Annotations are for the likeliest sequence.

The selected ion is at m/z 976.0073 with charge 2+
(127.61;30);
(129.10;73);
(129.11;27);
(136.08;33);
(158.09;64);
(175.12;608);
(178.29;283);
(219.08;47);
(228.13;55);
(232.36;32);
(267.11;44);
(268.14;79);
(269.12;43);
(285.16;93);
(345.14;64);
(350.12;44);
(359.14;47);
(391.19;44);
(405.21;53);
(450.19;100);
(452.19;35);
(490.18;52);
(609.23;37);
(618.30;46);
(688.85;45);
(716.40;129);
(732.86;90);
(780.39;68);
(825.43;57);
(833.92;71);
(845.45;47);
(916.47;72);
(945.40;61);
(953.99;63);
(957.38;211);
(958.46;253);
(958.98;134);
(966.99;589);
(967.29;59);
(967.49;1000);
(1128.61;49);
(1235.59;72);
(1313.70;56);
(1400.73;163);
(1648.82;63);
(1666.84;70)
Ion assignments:
m/z 175.12: y1 +R
m/z 716.40: y7
m/z 845.45: y8 +E
m/z 916.47: y9 +A
m/z 1128.61: y11 +LV
m/z 1313.70: y13 +GQ
m/z 1400.73: y14 +S
m/z 1666.84: y16 +HE
m/z 833.92: y16^2+
m/z 285.16: b2 +QR
m/z 1235.59: b11
m/z 618.30: b11^2+
m/z 732.86: b14^2+ +TGA
m/z 1648.82: b16 +LA
m/z 158.09: y1-NH3
m/z 268.14: b2-NH3
m/z 780.39: b15-H2O^2+
m/z 966.99: precursor-H2O^2+
m/z 967.49: precursor-NH3^2+
m/z 129.11: immonium R
Shortlist:
#1 QRHESGQLVAETGALAQR, secure
Modifications: none | Molecular formula: C80H135N29O28 | Calculated mass: 1950.0031 Da | Error: -1.6 ppm | Matched intensity: 63% | Bonds covered: 10 of 17 | Stretches of unproven order: Q1-R2, H3-E4, G6-Q7, L8-V9, T12-A14, L15-A16

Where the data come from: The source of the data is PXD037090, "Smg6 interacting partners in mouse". Derived from Mus musculus. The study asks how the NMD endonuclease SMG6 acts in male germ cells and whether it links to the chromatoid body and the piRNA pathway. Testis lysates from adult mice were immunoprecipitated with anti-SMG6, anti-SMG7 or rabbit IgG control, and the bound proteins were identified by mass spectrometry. Adult mouse testis lysate in nondenaturing buffer; IP with anti-SMG6, anti-SMG7 or rabbit IgG on Dynabeads Protein G; washed; nanoLC (C18, 30 min gradient) Orbitrap MS with HCD data-dependent acquisition. The sample: material: chromatoid body from testis; genotype: control (Smg6 floxed, Ngn3-Cre negative); extract: DDX4 immunoprecipitation (chromatoid body isolation). Protease for the digest: trypsin. Fragmentation was carried out by HCD, with LTQ Orbitrap Elite as the instrument.